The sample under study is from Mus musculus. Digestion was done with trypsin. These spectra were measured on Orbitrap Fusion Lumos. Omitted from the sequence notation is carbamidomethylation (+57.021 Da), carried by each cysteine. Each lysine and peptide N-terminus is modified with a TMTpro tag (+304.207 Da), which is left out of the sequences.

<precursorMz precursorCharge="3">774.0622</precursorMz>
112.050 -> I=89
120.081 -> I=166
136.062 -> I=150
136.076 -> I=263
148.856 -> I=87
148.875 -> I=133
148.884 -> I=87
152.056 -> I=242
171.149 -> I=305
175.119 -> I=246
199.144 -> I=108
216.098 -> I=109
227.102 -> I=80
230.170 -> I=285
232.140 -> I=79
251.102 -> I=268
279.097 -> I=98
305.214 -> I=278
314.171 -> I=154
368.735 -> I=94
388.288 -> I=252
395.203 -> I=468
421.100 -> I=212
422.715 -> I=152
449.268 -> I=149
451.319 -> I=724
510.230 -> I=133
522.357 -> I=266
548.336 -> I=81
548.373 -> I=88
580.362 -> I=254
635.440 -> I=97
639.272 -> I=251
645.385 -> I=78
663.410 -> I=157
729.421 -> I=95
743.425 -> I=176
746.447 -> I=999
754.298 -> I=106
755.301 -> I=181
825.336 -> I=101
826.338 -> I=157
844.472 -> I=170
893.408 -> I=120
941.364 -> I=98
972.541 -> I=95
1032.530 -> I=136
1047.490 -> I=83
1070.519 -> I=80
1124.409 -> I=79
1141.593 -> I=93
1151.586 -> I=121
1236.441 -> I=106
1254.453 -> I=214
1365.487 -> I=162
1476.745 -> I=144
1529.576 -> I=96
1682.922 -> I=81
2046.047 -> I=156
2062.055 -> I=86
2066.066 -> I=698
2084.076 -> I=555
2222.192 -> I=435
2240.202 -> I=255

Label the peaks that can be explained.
[(451.32, "y1 +K"), (580.36, "y2 +E"), (743.43, "y3 +Y"), (844.47, "y4 +T"), (1151.59, "y7 +SGY"), (1476.75, "y10 +PEV"), (663.41, "b3 +TTR"), (422.72, "b4++ +T(ph)"), (1070.52, "b6 +PE"), (746.45, "b4-H3PO4"), (972.54, "b6-H3PO4"), (136.08, "Imm-Y"), (305.21, "tag ion")]

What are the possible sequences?
TTRT(ph)PEVSGYTYEK (strong)

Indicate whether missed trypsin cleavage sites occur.
1 (after R3).

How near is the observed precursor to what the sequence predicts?
The m/z calculates to 774.0621, so the error is +0.1 ppm.

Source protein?
Microtubule-associated protein 1B (Map1b, P14873), residues 1959 to 1972.